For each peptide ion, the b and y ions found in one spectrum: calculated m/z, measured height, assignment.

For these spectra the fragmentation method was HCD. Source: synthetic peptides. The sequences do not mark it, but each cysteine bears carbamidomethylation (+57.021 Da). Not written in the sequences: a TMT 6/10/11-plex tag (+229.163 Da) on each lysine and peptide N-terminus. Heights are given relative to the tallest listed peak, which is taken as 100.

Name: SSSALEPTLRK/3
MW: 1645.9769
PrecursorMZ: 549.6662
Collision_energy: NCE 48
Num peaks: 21
266.692 3 y2²⁺
317.202 25 b1
323.234 5 y3²⁺
373.758 2 y4²⁺
376.276 63 y1
404.234 18 b2
422.284 40 y5²⁺
491.266 59 b3
532.377 1 y2
543.348 2 y7²⁺
562.303 100 b4
578.866 2 y8²⁺
622.382 2 y9²⁺
636.361 2 b10²⁺
665.898 1 y10²⁺
675.387 33 b5
804.430 20 b6
843.561 11 y5
972.604 3 y6
1085.688 2 y7
1115.615 1 b9

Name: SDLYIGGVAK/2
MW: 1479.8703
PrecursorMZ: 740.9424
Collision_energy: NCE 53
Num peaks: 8
317.202 13 b1
376.276 7 y1
432.229 100 b2
447.313 5 y2
545.313 17 b3
660.424 2 y5
708.377 6 b4
878.482 1 b6

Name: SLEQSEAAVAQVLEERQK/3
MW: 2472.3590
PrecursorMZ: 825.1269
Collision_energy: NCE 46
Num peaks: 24
317.202 100 b1
330.721 10 y3²⁺
376.276 48 y1
395.243 12 y4²⁺
430.286 62 b2
504.334 33 y2
559.329 89 b3
660.435 15 y3
687.387 52 b4
774.419 34 b5
789.478 20 y4
903.462 47 b6
918.521 8 y5
974.499 31 b7
1031.605 8 y6
1045.536 30 b8
1130.673 7 y7
1144.605 7 b9
1215.642 5 b10
1258.732 5 y8
1329.769 12 y9
1428.837 4 y10
1499.874 3 y11
1570.911 3 y12

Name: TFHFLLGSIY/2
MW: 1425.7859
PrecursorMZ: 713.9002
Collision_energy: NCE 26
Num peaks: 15
182.081 9 y1
295.165 12 y2
438.252 100 b5²⁺
439.219 6 y4
494.795 85 b6²⁺
523.305 68 b7²⁺
552.303 18 y5
566.821 100 b8²⁺
615.345 24 b3
623.363 15 b9²⁺
762.414 26 b4
875.498 38 b5
988.582 32 b6
1045.603 15 b7
1132.635 15 b8

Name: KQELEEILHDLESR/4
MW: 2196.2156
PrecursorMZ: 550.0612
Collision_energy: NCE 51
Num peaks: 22
175.119 24 y1
262.151 50 y2
294.218 7 b1²⁺
358.247 15 b2²⁺
371.196 1 y9³⁺
378.685 7 y6²⁺
391.194 7 y3
422.768 100 b3²⁺
479.310 40 b4²⁺
504.278 39 y4
543.832 86 b5²⁺
587.428 5 b1
608.353 50 b6²⁺
619.305 33 y5
664.895 4 b7²⁺
715.487 3 b2
756.363 12 y6
844.529 7 b3
869.448 4 y7
957.613 3 b4
1086.656 6 b5
1215.698 3 b6